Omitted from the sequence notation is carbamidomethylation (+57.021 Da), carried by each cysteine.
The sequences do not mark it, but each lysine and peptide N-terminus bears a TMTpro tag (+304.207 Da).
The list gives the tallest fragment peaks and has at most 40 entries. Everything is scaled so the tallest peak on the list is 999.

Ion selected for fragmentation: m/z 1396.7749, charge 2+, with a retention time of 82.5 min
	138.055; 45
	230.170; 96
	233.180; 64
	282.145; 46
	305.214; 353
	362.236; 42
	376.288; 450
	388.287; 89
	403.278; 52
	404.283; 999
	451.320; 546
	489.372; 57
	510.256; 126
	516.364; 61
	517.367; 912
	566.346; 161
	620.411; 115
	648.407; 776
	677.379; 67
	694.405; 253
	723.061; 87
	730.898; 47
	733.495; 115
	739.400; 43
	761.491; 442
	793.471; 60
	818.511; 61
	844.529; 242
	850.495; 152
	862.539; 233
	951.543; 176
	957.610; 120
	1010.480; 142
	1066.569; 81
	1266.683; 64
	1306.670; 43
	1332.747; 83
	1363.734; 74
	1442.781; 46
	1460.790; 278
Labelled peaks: 451.320 y1, 566.346 y2, 694.405 y3, 793.471 y4, 850.495 y5, 951.543 y6, 1066.569 y7, 1266.683 y9, 1363.734 y10, 1460.790 y11, 730.898 y11++, 404.283 b1, 517.367 b2, 648.407 b3, 761.491 b4, 862.539 b5, 1332.747 b9, 677.379 y3-NH3, 1442.781 y11-H2O, 844.529 b5-H2O, 957.610 b6-H2O, 376.288 a1, 489.372 a2, 620.411 a3, 733.495 a4, 282.145 int PPS, 510.256 int PPSLD, 305.214 intact tag
Best candidate: VLMLTLQNDPPSLDTGVQDK, probability 99%
Formula: C110[13C]14H208N26[15N]4O39S; Theoretical neutral mass: 2791.5287 Da; Share of listed intensity explained: 90%; Measured neutral mass: 2791.535 Da

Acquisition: The sample was obtained from Rattus norvegicus. Conditions of this sample: material: whole brain. Enzyme: trypsin. Acquisition details: instrument Orbitrap Fusion, fragmentation HCD.